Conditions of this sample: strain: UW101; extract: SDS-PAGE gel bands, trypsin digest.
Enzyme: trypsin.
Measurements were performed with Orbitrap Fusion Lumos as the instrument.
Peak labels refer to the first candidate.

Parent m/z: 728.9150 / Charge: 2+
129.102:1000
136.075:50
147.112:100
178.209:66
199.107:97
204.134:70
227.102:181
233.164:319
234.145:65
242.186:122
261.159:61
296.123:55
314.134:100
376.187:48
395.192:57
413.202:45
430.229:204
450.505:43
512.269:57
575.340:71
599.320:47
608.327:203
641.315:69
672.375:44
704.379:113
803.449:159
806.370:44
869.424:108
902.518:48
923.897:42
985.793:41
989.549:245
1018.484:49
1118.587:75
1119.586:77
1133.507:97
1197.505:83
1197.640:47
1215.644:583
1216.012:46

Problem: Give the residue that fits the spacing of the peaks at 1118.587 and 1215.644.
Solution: For a gap of 97.057, the match is proline (P), with residue mass 97.053.

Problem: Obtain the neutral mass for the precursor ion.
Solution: The calculation (m/z − 1.00728) × 2 returns 1455.815 Da.

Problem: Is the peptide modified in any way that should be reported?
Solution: No modifications to list.

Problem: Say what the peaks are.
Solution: 129.102 y1-H2O | 147.112 y1 | 234.145 y2 | 242.186 b2 | 296.123 internal PES-H2O | 314.134 internal PES | 413.202 internal PESV | 512.269 internal PESVV | 575.340 y5 | 599.320 y11-H2O^2 | 608.327 y11^2 | 641.315 internal PESVVE | 672.375 y12^2 | 704.379 y6 | 803.449 y7 | 902.518 y8 | 989.549 y9 | 1118.587 y10 | 1119.586 y10 13C | 1197.640 y11-H2O | 1215.644 y11

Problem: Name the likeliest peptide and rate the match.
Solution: LKPESVVELDLSK
Probability: 99%

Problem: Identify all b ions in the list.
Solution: b2.

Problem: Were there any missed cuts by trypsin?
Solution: No site was missed.